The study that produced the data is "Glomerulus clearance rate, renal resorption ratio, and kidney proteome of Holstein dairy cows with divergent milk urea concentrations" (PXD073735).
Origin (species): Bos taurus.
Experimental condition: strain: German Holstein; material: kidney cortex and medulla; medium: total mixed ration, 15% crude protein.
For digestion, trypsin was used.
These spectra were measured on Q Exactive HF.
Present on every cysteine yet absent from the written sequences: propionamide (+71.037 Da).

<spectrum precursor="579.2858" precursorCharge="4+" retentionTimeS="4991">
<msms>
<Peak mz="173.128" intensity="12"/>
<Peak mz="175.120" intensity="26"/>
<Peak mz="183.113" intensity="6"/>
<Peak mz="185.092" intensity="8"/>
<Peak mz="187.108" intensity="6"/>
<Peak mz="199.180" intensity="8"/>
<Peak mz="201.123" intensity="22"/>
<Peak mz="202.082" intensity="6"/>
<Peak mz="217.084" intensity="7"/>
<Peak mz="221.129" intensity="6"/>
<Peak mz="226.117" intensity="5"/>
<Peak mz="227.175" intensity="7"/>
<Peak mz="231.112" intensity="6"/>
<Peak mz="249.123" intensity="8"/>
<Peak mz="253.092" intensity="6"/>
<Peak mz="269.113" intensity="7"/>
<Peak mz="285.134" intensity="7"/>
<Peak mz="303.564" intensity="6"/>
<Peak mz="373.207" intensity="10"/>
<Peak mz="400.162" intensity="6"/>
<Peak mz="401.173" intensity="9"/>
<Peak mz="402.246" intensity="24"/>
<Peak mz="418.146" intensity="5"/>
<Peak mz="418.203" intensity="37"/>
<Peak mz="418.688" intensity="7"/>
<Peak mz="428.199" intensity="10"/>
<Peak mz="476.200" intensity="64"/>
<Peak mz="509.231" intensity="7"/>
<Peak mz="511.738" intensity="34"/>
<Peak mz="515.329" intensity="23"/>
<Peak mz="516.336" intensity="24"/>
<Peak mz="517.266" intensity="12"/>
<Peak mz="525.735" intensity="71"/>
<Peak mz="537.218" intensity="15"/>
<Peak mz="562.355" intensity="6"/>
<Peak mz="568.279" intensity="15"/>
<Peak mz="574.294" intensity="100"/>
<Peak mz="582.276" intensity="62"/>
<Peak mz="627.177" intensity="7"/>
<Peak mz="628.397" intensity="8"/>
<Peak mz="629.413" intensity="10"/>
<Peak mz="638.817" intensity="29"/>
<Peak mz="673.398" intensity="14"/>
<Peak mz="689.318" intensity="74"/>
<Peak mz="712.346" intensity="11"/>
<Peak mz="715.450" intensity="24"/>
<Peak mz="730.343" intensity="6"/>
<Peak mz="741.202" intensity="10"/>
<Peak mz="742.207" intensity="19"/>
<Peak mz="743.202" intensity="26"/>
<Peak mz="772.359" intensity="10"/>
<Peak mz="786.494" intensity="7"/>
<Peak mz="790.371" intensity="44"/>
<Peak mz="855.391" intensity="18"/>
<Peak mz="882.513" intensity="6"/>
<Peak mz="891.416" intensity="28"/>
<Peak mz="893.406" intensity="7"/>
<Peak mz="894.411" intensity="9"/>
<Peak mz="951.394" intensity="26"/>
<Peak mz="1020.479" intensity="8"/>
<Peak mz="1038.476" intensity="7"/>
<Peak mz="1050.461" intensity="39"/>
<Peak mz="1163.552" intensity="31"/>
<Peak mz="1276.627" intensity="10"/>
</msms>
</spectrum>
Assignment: FHDHLGEDVLLFTTDGVNER (very high)
Chemical formula: C102H152N28O34
Monoisotopic mass: 2313.1026 Da
Mass error: +5.0 ppm
Explained intensity: 66%
Cleavages seen: 15 of 19
Organism: Bos taurus
Observed mass: 2313.114 Da
Stretches of unproven order: F1-H2, L5-E7, N18-E19
Annotation: y1+ at 175.120; LL-CO internal at 199.180; TD internal at 217.084; FT-CO internal at 221.129; LL internal at 227.175; FT-H2O internal at 231.112; FT internal at 249.123; HD internal at 253.092; b4++ at 269.113; b2+ at 285.134; b3+ at 400.162; y3-NH3+ at 401.173; y3+ at 418.203; b7++ at 418.688; b8++ at 476.200; y4+ at 517.266; b9++ at 525.735; b4+ at 537.218; y5+ at 574.294; b10++ at 582.276; b11++ at 638.817; y6+ at 689.318; b12++ at 712.346; y7-H2O+ at 772.359; y7+ at 790.371; y8+ at 891.416; b8+ at 951.394; y9-H2O+ at 1020.479; y9+ at 1038.476; b9+ at 1050.461; b10+ at 1163.552; b11+ at 1276.627